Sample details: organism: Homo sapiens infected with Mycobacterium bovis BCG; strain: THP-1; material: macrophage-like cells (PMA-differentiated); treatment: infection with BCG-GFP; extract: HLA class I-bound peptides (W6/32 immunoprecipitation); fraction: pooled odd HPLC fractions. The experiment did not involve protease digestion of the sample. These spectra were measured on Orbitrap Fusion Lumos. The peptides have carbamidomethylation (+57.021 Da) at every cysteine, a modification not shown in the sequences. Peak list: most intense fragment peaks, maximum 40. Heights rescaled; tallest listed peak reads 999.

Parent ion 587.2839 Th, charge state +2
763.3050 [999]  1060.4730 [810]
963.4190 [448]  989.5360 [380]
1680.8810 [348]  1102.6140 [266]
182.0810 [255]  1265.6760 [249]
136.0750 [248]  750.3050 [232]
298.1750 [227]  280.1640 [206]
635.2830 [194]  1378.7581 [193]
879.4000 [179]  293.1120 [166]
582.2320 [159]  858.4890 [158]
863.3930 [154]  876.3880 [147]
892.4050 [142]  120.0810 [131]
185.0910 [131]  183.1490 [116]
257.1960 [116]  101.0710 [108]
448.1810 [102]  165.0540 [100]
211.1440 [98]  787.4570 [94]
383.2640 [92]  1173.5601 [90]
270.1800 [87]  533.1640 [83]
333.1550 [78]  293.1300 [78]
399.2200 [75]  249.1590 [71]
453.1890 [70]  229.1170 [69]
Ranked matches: {"LPSLPSMHEY": 0.99}
PTMs: none | Chemical formula: C53H80N12O16S | Calculated monoisotopic mass: 1172.5536 Da | Precursor error: -0.3 ppm | Share of listed intensity explained: 55% | Bond coverage: 6 of 9 | Neutral mass: 1172.553 Da | Residues the ladder does not order: P5-M7, H8-E9
Fragment assignments: 136.0750 imm. Y, 182.0810 y_1, 183.1490 a_2, 185.0910 int PS, 211.1440 b_2, 270.1800 a_3, 280.1640 b_3-H2O, 293.1120 y_2-H2O, 298.1750 b_3, 448.1810 y_3, 453.1890 int PSMH, 582.2320 int PSMHE, 763.3050 y_6, 876.3880 y_7, 963.4190 y_8, 1060.4730 y_9, 1173.5601 precursor